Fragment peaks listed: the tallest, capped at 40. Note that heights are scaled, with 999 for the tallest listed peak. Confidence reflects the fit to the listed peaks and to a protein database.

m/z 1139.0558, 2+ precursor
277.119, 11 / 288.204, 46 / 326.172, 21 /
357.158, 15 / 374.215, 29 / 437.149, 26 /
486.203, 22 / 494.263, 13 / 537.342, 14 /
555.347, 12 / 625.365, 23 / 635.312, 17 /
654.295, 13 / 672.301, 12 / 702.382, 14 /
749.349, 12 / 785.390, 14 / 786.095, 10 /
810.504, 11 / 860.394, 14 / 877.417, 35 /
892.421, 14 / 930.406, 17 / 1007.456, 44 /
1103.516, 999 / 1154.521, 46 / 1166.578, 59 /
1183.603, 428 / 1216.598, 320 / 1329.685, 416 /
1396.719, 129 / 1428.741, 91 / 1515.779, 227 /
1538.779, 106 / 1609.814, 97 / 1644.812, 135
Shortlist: {"FEC(cam)PVESVLLPEQAMSGDIR": 0.99}
Elemental formula: C98H157N25O33S2; Mass error: +6.7 ppm; Intensity explained: 68%; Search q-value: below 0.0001; From protein: SAG-related sequence SRS44 (BN1205_081610, B9QEX1); Protein positions: 15-34; Species: Toxoplasma gondii; Order not fixed by the main ion series: F1-E2, P4-V5, P11-E12, Q13-D18, I19-R20
Peak identities:
277.119, 11 "b2" / 288.204, 46 "y2" / 326.172, 21 "internal PVE" /
357.158, 15 "internal C(cam)PV" / 374.215, 29 "n/a" / 437.149, 26 "b3" /
486.203, 22 "internal EC(cam)PV" / 494.263, 13 "n/a" / 537.342, 14 "n/a" /
555.347, 12 "n/a" / 625.365, 23 "n/a" / 635.312, 17 "n/a" /
654.295, 13 "n/a" / 672.301, 12 "n/a" / 702.382, 14 "n/a" /
749.349, 12 "n/a" / 785.390, 14 "n/a" / 786.095, 10 "n/a" /
810.504, 11 "n/a" / 860.394, 14 "y8-NH3" / 877.417, 35 "y8" /
892.421, 14 "n/a" / 930.406, 17 "b8-H2O" / 1007.456, 44 "n/a" /
1103.516, 999 "y10" / 1154.521, 46 "n/a" / 1166.578, 59 "n/a" /
1183.603, 428 "n/a" / 1216.598, 320 "y11" / 1329.685, 416 "y12" /
1396.719, 129 "n/a" / 1428.741, 91 "y13" / 1515.779, 227 "y14" /
1538.779, 106 "n/a" / 1609.814, 97 "n/a" / 1644.812, 135 "y15"

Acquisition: The study's record names Homo sapiens and Toxoplasma gondii RH. Sample details: strain: RH AP2XII-1 mAID / AP2XI-2 mAID; material: infected human foreskin fibroblast cells; genotype: AP2XII-1 and AP2XI-2 conditional double knockdown (auxin-inducible degron); treatment: indole-3-acetic acid (AP2 depletion); time: 48 h; medium: DMEM with 10% fetal bovine serum. Proteins were subjected to digestion with trypsin. Instrument of acquisition: Q Exactive HF.